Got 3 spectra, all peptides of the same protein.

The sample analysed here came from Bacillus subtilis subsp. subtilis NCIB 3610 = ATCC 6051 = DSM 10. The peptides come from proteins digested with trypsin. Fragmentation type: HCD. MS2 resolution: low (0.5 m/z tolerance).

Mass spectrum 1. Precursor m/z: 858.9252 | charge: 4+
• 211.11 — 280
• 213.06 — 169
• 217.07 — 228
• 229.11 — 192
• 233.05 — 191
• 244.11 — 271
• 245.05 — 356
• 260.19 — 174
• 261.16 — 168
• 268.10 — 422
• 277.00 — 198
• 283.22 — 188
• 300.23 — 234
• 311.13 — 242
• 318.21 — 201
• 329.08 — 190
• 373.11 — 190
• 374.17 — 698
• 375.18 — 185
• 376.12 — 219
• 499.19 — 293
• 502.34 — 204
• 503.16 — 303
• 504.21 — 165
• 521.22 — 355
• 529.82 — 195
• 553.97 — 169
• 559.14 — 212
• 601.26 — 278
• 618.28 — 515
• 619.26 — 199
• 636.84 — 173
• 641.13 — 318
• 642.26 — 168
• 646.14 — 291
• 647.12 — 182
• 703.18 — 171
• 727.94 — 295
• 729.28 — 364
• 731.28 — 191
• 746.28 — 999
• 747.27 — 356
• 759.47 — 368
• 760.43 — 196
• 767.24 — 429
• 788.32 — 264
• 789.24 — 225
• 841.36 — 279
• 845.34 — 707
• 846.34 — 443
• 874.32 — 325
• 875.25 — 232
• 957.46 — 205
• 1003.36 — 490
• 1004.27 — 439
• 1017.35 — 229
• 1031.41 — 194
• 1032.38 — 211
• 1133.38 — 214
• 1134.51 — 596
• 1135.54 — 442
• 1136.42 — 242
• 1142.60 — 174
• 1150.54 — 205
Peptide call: KAEGIFIDEMPVAPIYFYTDTWVQDENLK
Match confidence: 99%
Peak annotations: y2 at 260.19 | y3 at 374.17 | y4 at 503.16 | y5 at 618.28 | y6 at 746.28 | y7 at 845.34 | y8 at 1031.41 | b3 at 329.08 | b5 at 499.19 | b6 at 646.14 | b7 at 759.47 | b8 at 874.32 | b9 at 1003.36 | b9^2 at 502.34 | b10 at 1134.51 | y5-NH3 at 601.26 | b3-H2O at 311.13 | y3 iso1 at 375.18 | y5 iso1 at 619.26 | y6 iso1 at 747.27 | b7 iso1 at 760.43 | y7 iso1 at 846.34 | b8 iso1 at 875.25 | b10 iso1 at 1135.54

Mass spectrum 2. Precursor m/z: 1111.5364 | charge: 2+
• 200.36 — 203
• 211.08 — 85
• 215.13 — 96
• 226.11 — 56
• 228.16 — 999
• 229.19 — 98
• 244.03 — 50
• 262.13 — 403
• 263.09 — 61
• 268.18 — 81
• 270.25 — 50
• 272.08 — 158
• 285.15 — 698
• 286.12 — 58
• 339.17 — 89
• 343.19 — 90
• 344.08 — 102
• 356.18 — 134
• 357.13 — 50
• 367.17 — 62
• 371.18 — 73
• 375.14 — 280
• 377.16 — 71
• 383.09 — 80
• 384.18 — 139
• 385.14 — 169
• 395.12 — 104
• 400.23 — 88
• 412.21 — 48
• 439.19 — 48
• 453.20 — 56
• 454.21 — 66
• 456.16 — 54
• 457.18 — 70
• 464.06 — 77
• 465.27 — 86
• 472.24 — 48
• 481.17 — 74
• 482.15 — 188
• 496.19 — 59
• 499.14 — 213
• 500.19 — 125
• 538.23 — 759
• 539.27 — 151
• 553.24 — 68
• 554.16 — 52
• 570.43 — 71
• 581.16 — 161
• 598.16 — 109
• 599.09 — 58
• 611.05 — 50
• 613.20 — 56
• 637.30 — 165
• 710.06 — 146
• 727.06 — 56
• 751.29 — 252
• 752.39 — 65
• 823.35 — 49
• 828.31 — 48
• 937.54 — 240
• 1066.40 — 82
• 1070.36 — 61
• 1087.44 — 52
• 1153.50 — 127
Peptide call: NLGVDVELDNSEWNVYIDK
Match confidence: 98%
Peak annotations: y2 at 262.13 | y3 at 375.14 | y4 at 538.23 | y5 at 637.30 | y6 at 751.29 | y8 at 1066.40 | y9 at 1153.50 | b2 at 228.16 | b3 at 285.15 | b4 at 384.18 | b5 at 499.14 | b6 at 598.16 | y2-H2O at 244.03 | b2-NH3 at 211.08 | b3-NH3 at 268.18 | b4-NH3 at 367.17 | b5-H2O at 481.17 | b5-NH3 at 482.15 | b6-NH3 at 581.16 | b8-NH3 at 823.35 | a4 at 356.18 | y7 or b9-H2O at 937.54 | y4 iso1 at 539.27 | y6 iso1 at 752.39

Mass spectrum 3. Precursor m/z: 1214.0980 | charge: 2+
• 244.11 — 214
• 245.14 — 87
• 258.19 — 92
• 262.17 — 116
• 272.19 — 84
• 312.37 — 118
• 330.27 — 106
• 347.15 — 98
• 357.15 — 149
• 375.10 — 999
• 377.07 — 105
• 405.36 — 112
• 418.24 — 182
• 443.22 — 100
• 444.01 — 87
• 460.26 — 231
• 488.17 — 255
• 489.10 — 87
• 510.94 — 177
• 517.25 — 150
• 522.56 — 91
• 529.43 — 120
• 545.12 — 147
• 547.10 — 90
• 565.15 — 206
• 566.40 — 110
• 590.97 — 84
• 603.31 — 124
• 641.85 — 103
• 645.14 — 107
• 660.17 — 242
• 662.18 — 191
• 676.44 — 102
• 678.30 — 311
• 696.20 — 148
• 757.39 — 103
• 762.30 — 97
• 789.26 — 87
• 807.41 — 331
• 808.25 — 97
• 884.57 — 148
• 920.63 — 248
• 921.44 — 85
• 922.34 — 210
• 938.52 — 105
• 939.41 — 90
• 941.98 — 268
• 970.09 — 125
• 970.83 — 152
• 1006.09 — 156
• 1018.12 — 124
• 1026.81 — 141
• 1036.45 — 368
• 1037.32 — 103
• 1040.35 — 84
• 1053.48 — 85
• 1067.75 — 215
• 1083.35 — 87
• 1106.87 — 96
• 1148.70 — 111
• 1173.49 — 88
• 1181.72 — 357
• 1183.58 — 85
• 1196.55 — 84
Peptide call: MGWLGDFNDPINFLELFRDK
Match confidence: 99%
Peak annotations: y2 at 262.17 | y3 at 418.24 | y4 at 565.15 | y5 at 678.30 | y7 at 920.63 | y8 at 1067.75 | y9 at 1181.72 | y14^2 at 884.57 | y15^2 at 941.98 | y19^2 at 1148.70 | b3 at 375.10 | b4 at 488.17 | b5 at 545.12 | b6 at 660.17 | b9 at 1036.45 | y2-H2O at 244.11 | b3-H2O at 357.15 | b7-H2O at 789.26 | a3 at 347.15 | a4 at 460.26 | a5 at 517.25 | y6 or b7 at 807.41 | b4 iso1 at 489.10 | b9 iso1 at 1037.32

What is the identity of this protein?
Oligopeptide-binding protein OppA (oppA, P24141).

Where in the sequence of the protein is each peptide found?
NLGVDVELDNSEWNVYIDK (415-433), MGWLGDFNDPINFLELFRDK (444-463), KAEGIFIDEMPVAPIYFYTDTWVQDENLK (499-527).

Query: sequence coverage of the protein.
Coverage: 68 of 545 residues, 12%.